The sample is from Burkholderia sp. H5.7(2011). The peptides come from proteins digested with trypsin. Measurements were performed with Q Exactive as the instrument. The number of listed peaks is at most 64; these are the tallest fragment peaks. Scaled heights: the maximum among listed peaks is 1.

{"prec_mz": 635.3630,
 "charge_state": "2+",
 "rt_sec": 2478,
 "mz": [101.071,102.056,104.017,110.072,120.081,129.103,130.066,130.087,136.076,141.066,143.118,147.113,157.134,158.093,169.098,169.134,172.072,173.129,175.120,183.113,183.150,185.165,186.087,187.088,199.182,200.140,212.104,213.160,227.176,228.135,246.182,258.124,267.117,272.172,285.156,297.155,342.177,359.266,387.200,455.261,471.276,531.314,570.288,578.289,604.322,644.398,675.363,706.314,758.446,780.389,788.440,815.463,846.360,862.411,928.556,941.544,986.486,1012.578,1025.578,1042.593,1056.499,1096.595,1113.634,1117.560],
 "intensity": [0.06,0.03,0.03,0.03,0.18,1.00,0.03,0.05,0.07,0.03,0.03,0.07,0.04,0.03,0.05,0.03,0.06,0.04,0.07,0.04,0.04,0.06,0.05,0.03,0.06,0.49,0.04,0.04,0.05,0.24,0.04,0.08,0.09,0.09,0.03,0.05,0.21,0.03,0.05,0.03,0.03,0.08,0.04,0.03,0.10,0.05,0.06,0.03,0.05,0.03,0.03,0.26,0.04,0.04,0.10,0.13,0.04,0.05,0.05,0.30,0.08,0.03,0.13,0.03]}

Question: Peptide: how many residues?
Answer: 12 residues.

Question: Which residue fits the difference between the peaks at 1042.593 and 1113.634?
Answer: Between the peaks lies a gap of 71.041, matching alanine (A), for which the residue mass is 71.037.

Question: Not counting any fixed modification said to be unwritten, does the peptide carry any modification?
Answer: Yes, namely carbamidomethylation on the N-terminus.

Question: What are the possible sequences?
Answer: (cam)-VANLGNLGDIVK (0.85)

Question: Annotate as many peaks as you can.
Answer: 129.10 [a1], 130.09 [y1-17], 147.11 [y1], 158.09 [AN-28 internal], 172.07 [GN internal], 185.17 [IV-28 internal], 186.09 [AN internal], 200.14 [a2], 213.16 [IV internal], 228.14 [b2], 246.18 [y2], 285.16 [NLG internal], 342.18 [b3], 359.27 [y3], 455.26 [b4], 531.31 [y5], 644.40 [y6], 758.45 [y7], 815.46 [y8], 928.56 [y9], 1042.59 [y10], 1096.60 [y11-17], 1113.63 [y11]

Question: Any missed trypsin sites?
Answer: None.

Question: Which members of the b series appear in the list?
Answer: b2, b3 and b4.

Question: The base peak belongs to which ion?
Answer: The ion a1 gives the peak at m/z 129.103; it corresponds to the first residue (V), charge 1+, minus CO.

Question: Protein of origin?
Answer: Large ribosomal subunit protein bL9 (rplI, A0AA89CED6, Burkholderia cepacia), residues 9 to 20; the same sequence is also encoded elsewhere (other genes: 1).